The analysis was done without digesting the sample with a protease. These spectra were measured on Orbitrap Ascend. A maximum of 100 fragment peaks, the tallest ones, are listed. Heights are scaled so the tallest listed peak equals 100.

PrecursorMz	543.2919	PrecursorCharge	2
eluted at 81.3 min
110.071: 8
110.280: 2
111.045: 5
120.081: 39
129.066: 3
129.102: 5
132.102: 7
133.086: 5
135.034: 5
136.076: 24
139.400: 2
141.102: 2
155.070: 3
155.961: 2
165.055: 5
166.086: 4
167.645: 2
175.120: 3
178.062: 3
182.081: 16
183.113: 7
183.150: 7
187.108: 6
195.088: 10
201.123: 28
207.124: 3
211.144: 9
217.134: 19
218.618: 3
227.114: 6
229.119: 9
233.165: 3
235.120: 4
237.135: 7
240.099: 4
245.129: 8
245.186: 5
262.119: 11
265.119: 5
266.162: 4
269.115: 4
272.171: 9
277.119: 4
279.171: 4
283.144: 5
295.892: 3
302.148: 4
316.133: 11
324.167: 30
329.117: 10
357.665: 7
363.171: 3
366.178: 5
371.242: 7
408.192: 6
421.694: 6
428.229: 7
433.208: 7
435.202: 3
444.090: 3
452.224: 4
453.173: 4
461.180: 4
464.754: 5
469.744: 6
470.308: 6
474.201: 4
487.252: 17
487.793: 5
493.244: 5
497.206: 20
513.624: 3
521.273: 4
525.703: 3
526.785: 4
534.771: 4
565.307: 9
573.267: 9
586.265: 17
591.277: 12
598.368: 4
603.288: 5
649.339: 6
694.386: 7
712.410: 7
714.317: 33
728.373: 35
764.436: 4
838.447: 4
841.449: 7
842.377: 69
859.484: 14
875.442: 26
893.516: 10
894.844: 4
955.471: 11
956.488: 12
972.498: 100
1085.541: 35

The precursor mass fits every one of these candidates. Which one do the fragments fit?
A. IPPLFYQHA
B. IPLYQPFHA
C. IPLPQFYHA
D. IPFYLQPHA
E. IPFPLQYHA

Choose D, IPFYLQPHA. Count the b and y ions that match: 5 for A, 6 for B, 5 for C, 10 for D and 6 for E.

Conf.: 0.99
Marked peaks: H immonium (110.07), F immonium (120.08), Y immonium (136.08), a2 (183.15), b2 (211.14), y2 (227.11), y3 (324.17), internal-PFY (408.19), y4-NH3 (435.20), y4 (452.22), b4 (521.27), precursor-NH3(2+) (534.77), y5 (565.31), internal-PFYLQ (649.34), y6 (728.37), b7-H2O (841.45), b7 (859.48), y7 (875.44), y8-NH3 (955.47), y8 (972.50)